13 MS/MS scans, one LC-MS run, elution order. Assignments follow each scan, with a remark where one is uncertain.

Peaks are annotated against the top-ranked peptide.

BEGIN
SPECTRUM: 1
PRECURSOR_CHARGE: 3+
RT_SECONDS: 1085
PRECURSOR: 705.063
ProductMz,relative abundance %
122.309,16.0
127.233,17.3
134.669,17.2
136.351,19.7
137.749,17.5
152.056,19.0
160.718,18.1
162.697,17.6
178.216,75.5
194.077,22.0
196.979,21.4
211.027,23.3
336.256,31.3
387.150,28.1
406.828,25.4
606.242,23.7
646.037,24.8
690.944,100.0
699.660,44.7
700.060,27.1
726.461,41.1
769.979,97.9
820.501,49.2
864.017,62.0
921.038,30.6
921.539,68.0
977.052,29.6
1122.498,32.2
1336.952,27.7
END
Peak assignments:
y13^2: 690.944
y14^2: 726.461
y15^2: 769.979
y16^2: 820.501
y17^2: 864.017
y18^2: 921.038
b3: 387.150
y19-17^2: 977.052
Candidate peptides:
1) [Acetyl]-TENSTSAPAAKPKRAKASKK (90%)
Calculated monoisotopic mass: 2112.1651 Da
Explained intensity: 43%
Taxon: Homo sapiens

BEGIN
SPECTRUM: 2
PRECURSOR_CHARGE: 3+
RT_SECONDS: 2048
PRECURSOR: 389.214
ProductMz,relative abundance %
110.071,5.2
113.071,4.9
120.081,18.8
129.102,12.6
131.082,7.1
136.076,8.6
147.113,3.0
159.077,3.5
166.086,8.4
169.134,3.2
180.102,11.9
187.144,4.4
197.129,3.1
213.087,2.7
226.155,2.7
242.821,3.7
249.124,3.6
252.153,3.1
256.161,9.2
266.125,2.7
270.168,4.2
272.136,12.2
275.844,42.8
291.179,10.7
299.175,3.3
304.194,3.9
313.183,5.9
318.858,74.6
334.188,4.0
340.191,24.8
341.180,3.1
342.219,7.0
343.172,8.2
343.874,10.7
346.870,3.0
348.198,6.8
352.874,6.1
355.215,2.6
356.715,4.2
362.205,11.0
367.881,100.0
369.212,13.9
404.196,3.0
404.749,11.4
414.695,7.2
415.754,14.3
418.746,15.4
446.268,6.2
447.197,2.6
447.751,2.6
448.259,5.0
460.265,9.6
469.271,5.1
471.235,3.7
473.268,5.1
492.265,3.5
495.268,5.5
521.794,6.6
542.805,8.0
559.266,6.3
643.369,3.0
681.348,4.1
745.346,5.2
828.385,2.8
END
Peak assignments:
y1: 166.086
y7^2: 447.751
b2: 272.136
b3: 343.172
y2-64: 249.124
y7-64^2: 415.754
b6-17^2: 369.212
b7-17^2: 418.746
b8-17^2: 492.265
precursor-64^3: 367.881
F immonium: 120.081
Candidate peptides:
1) RDAVRRVM[Oxidation]F (80%)

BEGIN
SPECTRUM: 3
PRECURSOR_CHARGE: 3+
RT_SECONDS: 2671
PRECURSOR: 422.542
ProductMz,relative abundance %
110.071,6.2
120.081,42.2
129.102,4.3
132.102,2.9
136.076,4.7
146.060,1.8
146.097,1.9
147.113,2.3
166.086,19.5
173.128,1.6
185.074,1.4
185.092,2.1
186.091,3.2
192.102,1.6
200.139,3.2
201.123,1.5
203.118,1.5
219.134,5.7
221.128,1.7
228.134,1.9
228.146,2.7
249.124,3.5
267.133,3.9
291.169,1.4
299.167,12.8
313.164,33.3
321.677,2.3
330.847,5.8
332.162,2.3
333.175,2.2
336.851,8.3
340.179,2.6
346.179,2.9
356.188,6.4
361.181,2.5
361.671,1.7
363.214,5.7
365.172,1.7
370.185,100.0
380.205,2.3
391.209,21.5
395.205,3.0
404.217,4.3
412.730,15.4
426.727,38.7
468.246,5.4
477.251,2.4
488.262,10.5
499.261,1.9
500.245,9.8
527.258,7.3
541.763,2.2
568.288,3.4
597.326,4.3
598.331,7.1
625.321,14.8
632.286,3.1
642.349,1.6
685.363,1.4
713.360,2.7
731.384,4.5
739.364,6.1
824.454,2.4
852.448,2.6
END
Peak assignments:
y1: 166.086
y2: 267.133
y4: 527.258
b2: 228.146
b3: 391.209
b4: 488.262
b5: 625.321
b5^2: 313.164
b6: 739.364
b6^2: 370.185
b7: 852.448
b7^2: 426.727
b8^2: 500.245
y2-18: 249.124
b6-18^2: 361.181
b6-17^2: 361.671
b9-18^2: 541.763
a3: 363.214
a5: 597.326
a7: 824.454
internal NL-28: 200.139
internal NL: 228.134
internal AYP: 332.162
H immonium: 110.071
F immonium: 120.081
Y immonium: 136.076
Candidate peptides:
1) RAYPHNLM[Oxidation]TF (99%)
Calculated monoisotopic mass: 1264.6023 Da
Explained intensity: 72%
Taxon: Homo sapiens

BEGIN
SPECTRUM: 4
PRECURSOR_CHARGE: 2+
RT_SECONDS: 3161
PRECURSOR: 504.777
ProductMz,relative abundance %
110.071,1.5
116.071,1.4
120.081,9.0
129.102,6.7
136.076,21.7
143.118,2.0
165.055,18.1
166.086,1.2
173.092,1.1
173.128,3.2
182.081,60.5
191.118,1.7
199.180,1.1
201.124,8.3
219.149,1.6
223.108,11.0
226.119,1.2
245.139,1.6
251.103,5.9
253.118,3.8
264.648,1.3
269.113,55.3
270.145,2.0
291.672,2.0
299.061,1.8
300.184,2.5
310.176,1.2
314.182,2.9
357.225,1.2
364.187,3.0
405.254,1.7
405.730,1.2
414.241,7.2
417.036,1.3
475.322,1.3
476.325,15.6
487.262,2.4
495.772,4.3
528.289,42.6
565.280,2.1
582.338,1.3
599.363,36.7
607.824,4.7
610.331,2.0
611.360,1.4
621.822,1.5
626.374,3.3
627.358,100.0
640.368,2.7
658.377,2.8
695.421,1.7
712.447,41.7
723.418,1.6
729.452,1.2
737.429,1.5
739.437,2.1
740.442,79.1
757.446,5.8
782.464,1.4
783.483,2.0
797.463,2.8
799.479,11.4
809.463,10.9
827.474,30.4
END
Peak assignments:
y1: 182.081
y2: 269.113
b3: 357.225
b5: 528.289
b5^2: 264.648
b6: 627.358
b6^2: 314.182
b7: 740.442
b8: 827.474
y2-18: 251.103
y3-18: 364.187
b6-17: 610.331
b7-17: 723.418
b8-18: 809.463
b8-17^2: 405.730
a6: 599.363
a7: 712.447
a8: 799.479
precursor-18^2: 495.772
internal LS-28: 173.128
internal LS: 201.124
Y immonium: 136.076
Candidate peptides:
1) RLSGNVLSY (99%)
Calculated monoisotopic mass: 1007.5400 Da
Explained intensity: 79%
Taxon: Homo sapiens

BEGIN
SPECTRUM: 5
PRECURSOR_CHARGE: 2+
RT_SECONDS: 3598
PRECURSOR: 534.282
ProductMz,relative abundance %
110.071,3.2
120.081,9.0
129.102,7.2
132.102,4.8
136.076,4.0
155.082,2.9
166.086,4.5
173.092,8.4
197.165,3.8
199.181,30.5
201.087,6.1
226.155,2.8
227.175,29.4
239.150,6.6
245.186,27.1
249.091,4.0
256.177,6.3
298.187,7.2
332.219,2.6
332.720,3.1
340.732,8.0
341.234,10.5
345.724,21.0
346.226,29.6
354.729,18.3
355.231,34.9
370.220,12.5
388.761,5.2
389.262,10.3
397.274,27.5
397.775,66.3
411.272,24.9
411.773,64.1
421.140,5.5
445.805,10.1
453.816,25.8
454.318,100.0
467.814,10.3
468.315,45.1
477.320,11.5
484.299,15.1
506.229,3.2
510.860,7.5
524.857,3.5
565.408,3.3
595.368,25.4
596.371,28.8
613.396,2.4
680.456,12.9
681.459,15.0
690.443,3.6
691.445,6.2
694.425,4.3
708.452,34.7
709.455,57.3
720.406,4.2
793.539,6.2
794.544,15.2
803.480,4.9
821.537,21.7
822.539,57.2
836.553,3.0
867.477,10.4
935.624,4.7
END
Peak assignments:
y1: 132.102
y6: 720.406
y7: 867.477
b2: 201.087
y7-64: 803.480
a2: 173.092
F immonium: 120.081
Candidate peptides:
1) AEFARIM[Oxidation]TL (90%)
Calculated monoisotopic mass: 1066.5481 Da
Explained intensity: 4%
Taxon: Homo sapiens
Likely interfering peptide: VRNPKILLL, 2+, precursor 533.36. Ions: y2 245.186, b2 256.177, b3 370.220, b5 595.368, b6 708.452, b7 821.537

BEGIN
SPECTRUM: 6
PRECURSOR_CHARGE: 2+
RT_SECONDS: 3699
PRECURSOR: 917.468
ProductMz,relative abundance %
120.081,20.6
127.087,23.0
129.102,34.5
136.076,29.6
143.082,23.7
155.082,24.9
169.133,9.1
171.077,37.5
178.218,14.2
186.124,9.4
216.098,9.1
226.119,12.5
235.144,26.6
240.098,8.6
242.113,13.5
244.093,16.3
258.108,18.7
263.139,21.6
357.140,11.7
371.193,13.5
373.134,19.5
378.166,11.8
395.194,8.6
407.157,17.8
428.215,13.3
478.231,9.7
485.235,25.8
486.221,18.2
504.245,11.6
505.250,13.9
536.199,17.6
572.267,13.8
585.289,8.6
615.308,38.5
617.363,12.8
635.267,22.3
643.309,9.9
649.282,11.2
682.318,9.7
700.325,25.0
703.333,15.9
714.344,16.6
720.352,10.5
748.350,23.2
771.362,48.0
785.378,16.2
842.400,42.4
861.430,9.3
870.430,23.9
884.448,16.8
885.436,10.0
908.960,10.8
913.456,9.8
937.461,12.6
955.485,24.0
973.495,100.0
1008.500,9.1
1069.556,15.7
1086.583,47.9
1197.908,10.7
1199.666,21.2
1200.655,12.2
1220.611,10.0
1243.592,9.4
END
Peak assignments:
y6: 617.363
y10: 973.495
y11: 1086.583
y12: 1199.666
b2: 263.139
b3: 378.166
b5: 635.267
b6: 748.350
b7: 861.430
y10-18: 955.485
y11-17: 1069.556
a2: 235.144
a6: 720.352
precursor-17^2: 908.960
internal GPS: 242.113
internal GPSD: 357.140
internal QEL: 371.193
internal DQE: 373.134
internal YDQ: 407.157
internal PSDK: 428.215
internal DQEL: 486.221
internal YDQE: 536.199
internal PSDKSQ: 643.309
Y immonium: 136.076
Candidate peptides:
1) VYDQELLGPSDKSQAAL (90%)
Calculated monoisotopic mass: 1832.9156 Da
Explained intensity: 43%
Taxon: Homo sapiens

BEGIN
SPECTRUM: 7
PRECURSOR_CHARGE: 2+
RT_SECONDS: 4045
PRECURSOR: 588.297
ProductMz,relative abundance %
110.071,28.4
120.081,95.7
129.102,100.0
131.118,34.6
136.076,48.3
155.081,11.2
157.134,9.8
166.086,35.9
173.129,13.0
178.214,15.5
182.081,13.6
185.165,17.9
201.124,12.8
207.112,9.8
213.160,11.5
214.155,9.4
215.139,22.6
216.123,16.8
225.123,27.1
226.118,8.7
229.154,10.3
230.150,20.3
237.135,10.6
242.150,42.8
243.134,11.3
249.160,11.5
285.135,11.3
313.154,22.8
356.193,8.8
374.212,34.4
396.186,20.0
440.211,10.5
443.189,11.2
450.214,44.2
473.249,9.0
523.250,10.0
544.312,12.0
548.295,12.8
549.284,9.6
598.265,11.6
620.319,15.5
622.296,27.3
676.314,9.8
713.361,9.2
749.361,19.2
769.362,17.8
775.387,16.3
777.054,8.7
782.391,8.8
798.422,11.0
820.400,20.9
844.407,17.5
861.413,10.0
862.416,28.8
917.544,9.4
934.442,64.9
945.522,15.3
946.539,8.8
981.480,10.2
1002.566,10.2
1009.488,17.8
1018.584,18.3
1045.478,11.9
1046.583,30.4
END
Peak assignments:
y1: 166.086
y2: 313.154
y3: 450.214
y4: 549.284
y5: 620.319
y6: 749.361
y7: 820.400
y8: 934.442
b2: 242.150
b3: 356.193
y9-17: 1045.478
b2-17: 225.123
a2: 214.155
internal QNAE: 443.189
H immonium: 110.071
F immonium: 120.081
Candidate peptides:
1) IQNAEAVHFF (99%)
Calculated monoisotopic mass: 1174.5771 Da
Explained intensity: 36%
Taxon: Homo sapiens

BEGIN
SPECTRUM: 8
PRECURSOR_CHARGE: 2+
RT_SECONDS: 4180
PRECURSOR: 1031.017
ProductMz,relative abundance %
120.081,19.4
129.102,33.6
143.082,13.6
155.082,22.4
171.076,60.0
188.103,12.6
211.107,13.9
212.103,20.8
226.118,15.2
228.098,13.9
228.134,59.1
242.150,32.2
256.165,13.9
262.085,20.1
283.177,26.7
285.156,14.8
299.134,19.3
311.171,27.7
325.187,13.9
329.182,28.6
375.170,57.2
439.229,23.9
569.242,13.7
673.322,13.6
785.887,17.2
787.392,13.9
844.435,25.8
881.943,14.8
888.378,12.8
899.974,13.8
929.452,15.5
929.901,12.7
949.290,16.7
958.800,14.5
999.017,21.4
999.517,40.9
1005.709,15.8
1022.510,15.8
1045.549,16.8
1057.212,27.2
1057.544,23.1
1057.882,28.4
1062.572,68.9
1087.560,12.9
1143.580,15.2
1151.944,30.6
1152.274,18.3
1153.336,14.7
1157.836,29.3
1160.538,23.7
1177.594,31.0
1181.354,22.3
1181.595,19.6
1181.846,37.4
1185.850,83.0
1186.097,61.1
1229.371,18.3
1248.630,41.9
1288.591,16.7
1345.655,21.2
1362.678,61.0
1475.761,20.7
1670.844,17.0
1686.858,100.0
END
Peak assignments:
y9: 1062.572
y10: 1177.594
y11: 1248.630
y12: 1362.678
y13: 1475.761
y15: 1686.858
b2: 228.134
b3: 375.170
y3-18: 329.182
y9-17: 1045.549
y12-17: 1345.655
y12-17^2: 673.322
b2-17: 211.107
b3-64: 311.171
b5-17: 569.242
precursor-64^2: 999.017
precursor-17^2: 1022.510
internal PNL: 325.187
internal PNLN: 439.229
F immonium: 120.081
precursor-64^2 iso1: 999.517
Candidate peptides:
1) LNM[Oxidation]PNLNADQRNGFIQSL (90%)
Calculated monoisotopic mass: 2060.0109 Da
Explained intensity: 42%
Taxon: Staphylococcus aureus

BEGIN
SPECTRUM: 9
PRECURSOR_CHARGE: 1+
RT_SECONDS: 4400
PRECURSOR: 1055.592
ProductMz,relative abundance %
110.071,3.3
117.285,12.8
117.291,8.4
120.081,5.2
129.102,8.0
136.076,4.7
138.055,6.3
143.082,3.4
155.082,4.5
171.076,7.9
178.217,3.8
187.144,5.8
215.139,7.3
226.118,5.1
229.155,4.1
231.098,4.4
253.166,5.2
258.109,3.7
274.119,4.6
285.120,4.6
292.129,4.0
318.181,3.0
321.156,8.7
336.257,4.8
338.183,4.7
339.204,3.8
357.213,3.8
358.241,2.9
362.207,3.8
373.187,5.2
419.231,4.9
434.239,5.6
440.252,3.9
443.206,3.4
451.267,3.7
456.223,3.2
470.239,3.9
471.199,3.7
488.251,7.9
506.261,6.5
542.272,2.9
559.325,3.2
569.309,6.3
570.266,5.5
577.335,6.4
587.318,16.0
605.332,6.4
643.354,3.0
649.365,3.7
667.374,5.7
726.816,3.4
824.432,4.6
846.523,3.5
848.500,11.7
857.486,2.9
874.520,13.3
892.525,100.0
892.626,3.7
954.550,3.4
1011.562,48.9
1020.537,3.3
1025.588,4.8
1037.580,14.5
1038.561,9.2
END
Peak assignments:
y2: 338.183
y3: 451.267
y8: 954.550
b2: 215.139
b3: 362.207
b4: 419.231
b5: 506.261
b6: 605.332
b8: 874.520
y7-17: 824.432
b5-18: 488.251
b6-18: 587.318
b8-17: 857.486
a2: 187.144
a6: 577.335
a8: 846.523
precursor-18: 1037.580
precursor-17: 1038.561
internal FGS-18: 274.119
internal FGS: 292.129
internal LFG: 318.181
internal GSVI: 357.213
F immonium: 120.081
Y immonium: 136.076
Candidate peptides:
1) TLFGSVIRY (99%)
Calculated monoisotopic mass: 1054.5811 Da
Explained intensity: 31%
Taxon: Homo sapiens

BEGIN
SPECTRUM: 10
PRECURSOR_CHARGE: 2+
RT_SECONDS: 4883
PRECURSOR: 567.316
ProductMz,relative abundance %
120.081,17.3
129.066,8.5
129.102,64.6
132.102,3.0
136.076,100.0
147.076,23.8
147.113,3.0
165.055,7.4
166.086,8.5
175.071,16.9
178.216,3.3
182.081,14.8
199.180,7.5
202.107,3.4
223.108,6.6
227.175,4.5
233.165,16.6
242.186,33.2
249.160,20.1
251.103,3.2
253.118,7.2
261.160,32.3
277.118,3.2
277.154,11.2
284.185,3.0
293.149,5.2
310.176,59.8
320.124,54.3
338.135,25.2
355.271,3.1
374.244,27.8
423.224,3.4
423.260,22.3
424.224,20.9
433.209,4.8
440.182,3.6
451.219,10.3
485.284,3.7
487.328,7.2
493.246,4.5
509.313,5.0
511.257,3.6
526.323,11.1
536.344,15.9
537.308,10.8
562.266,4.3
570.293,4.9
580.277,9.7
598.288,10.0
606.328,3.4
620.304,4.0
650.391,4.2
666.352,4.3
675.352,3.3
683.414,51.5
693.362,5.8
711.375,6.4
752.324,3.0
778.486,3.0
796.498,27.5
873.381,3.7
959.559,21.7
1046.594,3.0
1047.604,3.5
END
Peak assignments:
y1: 182.081
y2: 310.176
y3: 423.260
y4: 536.344
y5: 683.414
y6: 796.498
y7: 959.559
y8: 1046.594
b2: 175.071
b3: 338.135
b4: 451.219
b5: 598.288
b6: 711.375
y2-17: 293.149
b3-18: 320.124
b4-18: 433.209
b5-18: 580.277
b6-18: 693.362
a2: 147.076
a4: 423.224
a5: 570.293
internal II-28: 199.180
internal SY-28: 223.108
internal II: 227.175
internal LF-28: 233.165
internal IK: 242.186
internal YL-28: 249.160
internal SY: 251.103
internal LF: 261.160
internal YL: 277.154
internal IIK: 355.271
internal LFI: 374.244
internal YLF: 424.224
internal LFII: 487.328
internal SYLF: 511.257
internal YLFI: 537.308
F immonium: 120.081
Y immonium: 136.076
y8 iso1: 1047.604
Candidate peptides:
1) SSYLFIIKY (99%)
Calculated monoisotopic mass: 1132.6168 Da
Explained intensity: 80%
Taxon: Homo sapiens

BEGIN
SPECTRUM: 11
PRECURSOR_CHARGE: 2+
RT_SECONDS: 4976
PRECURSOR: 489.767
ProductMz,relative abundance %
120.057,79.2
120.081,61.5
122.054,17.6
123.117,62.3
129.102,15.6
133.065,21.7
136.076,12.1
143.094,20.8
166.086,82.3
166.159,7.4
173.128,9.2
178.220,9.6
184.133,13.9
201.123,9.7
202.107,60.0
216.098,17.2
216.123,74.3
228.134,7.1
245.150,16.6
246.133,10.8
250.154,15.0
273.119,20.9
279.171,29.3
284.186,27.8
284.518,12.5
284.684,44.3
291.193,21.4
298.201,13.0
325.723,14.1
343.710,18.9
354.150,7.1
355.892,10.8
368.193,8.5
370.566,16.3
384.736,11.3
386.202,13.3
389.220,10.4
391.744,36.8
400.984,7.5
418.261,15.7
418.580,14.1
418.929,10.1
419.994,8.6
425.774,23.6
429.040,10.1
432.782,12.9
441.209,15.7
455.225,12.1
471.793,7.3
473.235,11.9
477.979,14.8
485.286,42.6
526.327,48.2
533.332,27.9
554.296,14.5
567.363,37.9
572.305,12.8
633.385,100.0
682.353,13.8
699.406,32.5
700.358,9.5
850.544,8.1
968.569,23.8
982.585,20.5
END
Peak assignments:
y1: 166.086
y2: 279.171
b2: 216.098
b3: 273.119
b4: 386.202
b5: 473.235
b6: 572.305
b7: 700.358
y3-18: 389.220
b4-18: 368.193
b5-18: 455.225
b6-18: 554.296
b7-18: 682.353
F immonium: 120.081
Candidate peptides:
1) SQGLSVQLF (99%)
Calculated monoisotopic mass: 977.5182 Da
Explained intensity: 21%
Taxon: Homo sapiens

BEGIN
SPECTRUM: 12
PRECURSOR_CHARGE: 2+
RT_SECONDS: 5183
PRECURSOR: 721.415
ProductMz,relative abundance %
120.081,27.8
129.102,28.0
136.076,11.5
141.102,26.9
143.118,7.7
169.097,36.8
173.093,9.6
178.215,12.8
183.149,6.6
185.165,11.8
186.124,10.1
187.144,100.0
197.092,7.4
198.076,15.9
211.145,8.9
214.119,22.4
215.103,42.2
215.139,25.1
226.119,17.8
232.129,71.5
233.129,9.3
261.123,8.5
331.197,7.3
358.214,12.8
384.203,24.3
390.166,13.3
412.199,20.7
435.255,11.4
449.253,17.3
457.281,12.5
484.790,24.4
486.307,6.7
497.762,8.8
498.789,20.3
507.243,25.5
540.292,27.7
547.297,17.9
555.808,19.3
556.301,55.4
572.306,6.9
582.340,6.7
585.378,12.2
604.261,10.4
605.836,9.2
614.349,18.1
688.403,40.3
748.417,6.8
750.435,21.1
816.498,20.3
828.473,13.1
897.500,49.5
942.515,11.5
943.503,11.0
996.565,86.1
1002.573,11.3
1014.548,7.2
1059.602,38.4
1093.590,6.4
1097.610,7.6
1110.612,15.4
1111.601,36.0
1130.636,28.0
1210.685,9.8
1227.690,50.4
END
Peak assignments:
y2: 232.129
y3: 331.197
y6: 688.403
y7: 816.498
y8: 1002.573
y9: 1059.602
y10: 1130.636
y11: 1227.690
y11^2: 614.349
b2: 215.139
y2-18: 214.119
y2-17: 215.103
y11-17^2: 605.836
a2: 187.144
internal PAG: 226.119
internal PLF: 358.214
internal PAGW: 412.199
internal PLFV: 457.281
internal KPLF: 486.307
internal PAGWK: 540.292
F immonium: 120.081
Candidate peptides:
1) TLPAGWKPLFVNV (99%)
Calculated monoisotopic mass: 1440.8129 Da
Explained intensity: 44%
Taxon: Homo sapiens

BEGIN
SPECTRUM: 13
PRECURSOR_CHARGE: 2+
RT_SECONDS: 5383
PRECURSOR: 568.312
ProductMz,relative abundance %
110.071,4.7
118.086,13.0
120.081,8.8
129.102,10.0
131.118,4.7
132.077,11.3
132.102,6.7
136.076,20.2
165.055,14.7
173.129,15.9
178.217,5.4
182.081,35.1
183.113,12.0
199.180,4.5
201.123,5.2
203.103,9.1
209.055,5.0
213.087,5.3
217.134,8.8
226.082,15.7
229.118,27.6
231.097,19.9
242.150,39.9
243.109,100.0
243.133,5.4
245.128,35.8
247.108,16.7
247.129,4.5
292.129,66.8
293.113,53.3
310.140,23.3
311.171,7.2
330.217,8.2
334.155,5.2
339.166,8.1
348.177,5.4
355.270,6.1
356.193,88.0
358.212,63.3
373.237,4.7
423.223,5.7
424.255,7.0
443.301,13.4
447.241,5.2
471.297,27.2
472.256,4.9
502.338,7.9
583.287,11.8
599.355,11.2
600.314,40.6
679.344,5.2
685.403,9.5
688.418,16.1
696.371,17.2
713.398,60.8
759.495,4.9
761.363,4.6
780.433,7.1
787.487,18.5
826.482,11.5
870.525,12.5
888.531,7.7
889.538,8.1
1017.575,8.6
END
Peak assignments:
y1: 182.081
y2: 310.140
y3: 423.223
y6: 780.433
b2: 243.109
b3: 356.193
b5: 600.314
b6: 713.398
b7: 826.482
y2-18: 292.129
y2-17: 293.113
b2-17: 226.082
b3-17: 339.166
b5-17: 583.287
b6-17: 696.371
a6: 685.403
internal PF-28: 217.134
internal QI: 242.150
internal PF: 245.128
internal IPF: 358.212
internal IPFI: 471.297
internal PFIIQ: 599.355
F immonium: 120.081
Y immonium: 136.076
Candidate peptides:
1) NQIPFIIQY (99%)
Calculated monoisotopic mass: 1134.6073 Da
Explained intensity: 68%
Taxon: Homo sapiens
Likely interfering peptide: KLLFWVTEV, 2+, precursor 567.83. Ions: y1 118.086, y2 247.129, y3 348.177, b3 355.270, b4 502.338, b5 688.418, b6 787.487, b7 888.531, b8 1017.575

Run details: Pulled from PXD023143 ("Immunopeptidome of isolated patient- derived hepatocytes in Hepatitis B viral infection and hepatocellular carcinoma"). Species: Homo sapiens. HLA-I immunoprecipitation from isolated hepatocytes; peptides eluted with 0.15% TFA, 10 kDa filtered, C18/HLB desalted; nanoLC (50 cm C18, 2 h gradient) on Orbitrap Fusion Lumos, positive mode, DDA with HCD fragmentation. The sample: extract: HLA-I bound peptides (immunoprecipitation). A protease was not used on the sample before the peptides were measured. The spectra come from Orbitrap Fusion Lumos, and fragmentation was by HCD.